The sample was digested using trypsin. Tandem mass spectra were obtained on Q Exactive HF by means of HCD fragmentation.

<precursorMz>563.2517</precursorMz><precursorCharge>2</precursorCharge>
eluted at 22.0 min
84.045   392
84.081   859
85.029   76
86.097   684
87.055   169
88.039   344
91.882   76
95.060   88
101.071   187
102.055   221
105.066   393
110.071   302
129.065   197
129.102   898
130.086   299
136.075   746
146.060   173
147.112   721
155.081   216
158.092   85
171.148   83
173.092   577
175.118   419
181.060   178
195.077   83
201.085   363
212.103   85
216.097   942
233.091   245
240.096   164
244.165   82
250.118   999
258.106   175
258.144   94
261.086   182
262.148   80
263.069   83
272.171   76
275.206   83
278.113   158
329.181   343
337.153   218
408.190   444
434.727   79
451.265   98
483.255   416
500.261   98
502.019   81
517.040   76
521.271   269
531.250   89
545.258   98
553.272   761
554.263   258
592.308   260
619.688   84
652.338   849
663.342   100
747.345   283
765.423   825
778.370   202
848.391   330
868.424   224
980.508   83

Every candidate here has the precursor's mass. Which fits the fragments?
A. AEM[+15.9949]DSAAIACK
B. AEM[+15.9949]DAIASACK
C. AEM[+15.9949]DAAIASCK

C = AEM[+15.9949]DAAIASCK.

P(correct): 0.99
Peak annotations: {"84.045": "Imm-E-18", "84.081": "Imm-K-17", "86.097": "Imm-L/I", "88.039": "Imm-D", "102.055": "Imm-E", "129.102": "y1-18", "130.086": "y1-17", "147.112": "y1", "173.092": "a2", "201.085": "b2", "233.091": "y2-17", "250.118": "y2", "258.106": "int DAA", "337.153": "y3", "408.190": "y4", "521.271": "y5", "592.308": "y6", "663.342": "y7", "778.370": "y8"}